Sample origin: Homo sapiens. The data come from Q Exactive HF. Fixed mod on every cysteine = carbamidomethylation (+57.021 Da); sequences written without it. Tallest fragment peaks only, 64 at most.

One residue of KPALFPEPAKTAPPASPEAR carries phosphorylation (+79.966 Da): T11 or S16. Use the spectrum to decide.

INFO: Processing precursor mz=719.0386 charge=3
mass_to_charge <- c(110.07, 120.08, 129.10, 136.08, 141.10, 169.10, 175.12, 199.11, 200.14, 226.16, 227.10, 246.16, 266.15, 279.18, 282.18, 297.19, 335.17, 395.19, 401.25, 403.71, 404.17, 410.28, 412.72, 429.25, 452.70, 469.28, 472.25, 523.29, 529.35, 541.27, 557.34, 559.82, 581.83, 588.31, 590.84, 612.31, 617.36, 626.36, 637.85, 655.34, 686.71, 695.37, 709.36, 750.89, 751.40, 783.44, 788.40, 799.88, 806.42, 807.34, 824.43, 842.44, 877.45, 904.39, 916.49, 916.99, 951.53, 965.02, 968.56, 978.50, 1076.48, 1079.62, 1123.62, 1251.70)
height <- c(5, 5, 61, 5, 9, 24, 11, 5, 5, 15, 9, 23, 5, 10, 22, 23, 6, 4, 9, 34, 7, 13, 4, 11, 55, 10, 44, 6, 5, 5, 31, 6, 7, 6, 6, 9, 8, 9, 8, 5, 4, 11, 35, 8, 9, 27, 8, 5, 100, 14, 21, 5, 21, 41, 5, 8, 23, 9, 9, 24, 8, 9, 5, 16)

S16 fits y8^2+ at 452.70, y8 at 904.39 and b12 at 1251.70; the alternative, T11, fails to. S16 bears the modification, and the peptide is KPALFPEPAKTAPPAS(ph)PEAR.

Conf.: very strong, 99%
Annotation:
* 175.12 = y1
* 246.16 = y2
* 472.25 = y4
* 807.34 = y7
* 404.17 = y7^2+
* 904.39 = y8
* 452.70 = y8^2+
* 1076.48 = y10
* 799.88 = y15^2+
* 226.16 = b2
* 297.19 = b3
* 410.28 = b4
* 557.34 = b5
* 783.44 = b7
* 951.53 = b9
* 1079.62 = b10
* 590.84 = b11^2+
* 1251.70 = b12
* 626.36 = b12^2+
* 541.27 = y5-98
* 612.31 = y6-98
* 709.36 = y7-98
* 806.42 = y8-98
* 403.71 = y8-98^2+
* 877.45 = y9-98
* 978.50 = y10-98
* 637.85 = y13-98^2+
* 750.89 = y15-98^2+
* 824.43 = y16-98^2+
* 916.49 = y18-98^2+
* 965.02 = y19-98^2+
* 581.83 = b11-18^2+
* 617.36 = b12-18^2+
* 529.35 = a5
* 141.10 = internal PA-28
* 169.10 = internal PA
* 199.11 = internal PE-28
* 200.14 = internal AK
* 227.10 = internal PE
* 266.15 = internal APP
* 282.18 = internal PAL
* 395.19 = internal PEPA
* 429.25 = internal PALF
* 469.28 = internal PAKTA
* 523.29 = internal PEPAK
* 655.34 = internal PALFPE
* 120.08 = immonium F
* 751.40 = y15-98^2+ M+1
* 916.99 = y18-98^2+ M+1